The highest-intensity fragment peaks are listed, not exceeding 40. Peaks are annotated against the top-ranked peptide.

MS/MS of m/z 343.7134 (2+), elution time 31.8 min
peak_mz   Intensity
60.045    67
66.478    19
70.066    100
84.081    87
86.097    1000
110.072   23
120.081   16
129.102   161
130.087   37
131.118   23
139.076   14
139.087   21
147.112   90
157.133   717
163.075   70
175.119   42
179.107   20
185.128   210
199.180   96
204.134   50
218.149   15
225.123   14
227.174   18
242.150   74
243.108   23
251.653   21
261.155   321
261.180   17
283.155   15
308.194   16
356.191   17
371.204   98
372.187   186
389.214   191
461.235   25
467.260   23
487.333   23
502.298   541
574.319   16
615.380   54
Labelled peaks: immonium K-NH3 = 84.081, immonium L/I = 86.097, y1-H2O+ = 129.102, y1-NH3+ = 130.087, y1+ = 147.112, a2+ = 157.133, b2+ = 185.128, int LI-CO = 199.180, y2+ = 204.134, int LI = 227.174, int IQ = 242.150, int QGG = 243.108, y5++ = 251.653, y3+ = 261.155, y6++ = 308.194, int IQGG = 356.191, y4-H2O+ = 371.204, y4-NH3+ = 372.187, y4+ = 389.214, y5+ = 502.298, y6+ = 615.380
Top candidate: ALIQGGK, probability 0.99
Modifications: none | Error: -0.0 ppm | Share of listed intensity explained: 88% | Backbone bonds with an ion: 6 of 6 | Protein match: Pumilio homology domain family member 6 (PUF6, Q04373) | Position in protein: 558-564 | Precursor neutral mass: 685.412 Da | Order taken from the database: none

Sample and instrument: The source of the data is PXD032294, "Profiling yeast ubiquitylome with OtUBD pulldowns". The material is from Saccharomyces cerevisiae. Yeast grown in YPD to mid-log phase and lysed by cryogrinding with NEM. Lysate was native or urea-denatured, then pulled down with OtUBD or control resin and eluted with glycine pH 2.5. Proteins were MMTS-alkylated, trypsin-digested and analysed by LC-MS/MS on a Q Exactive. The sample: material: whole cell lysate, affinity pulldown eluate; medium: YPD; time: mid-exponential phase. Cleavage enzyme: trypsin. Data were collected on Q Exactive.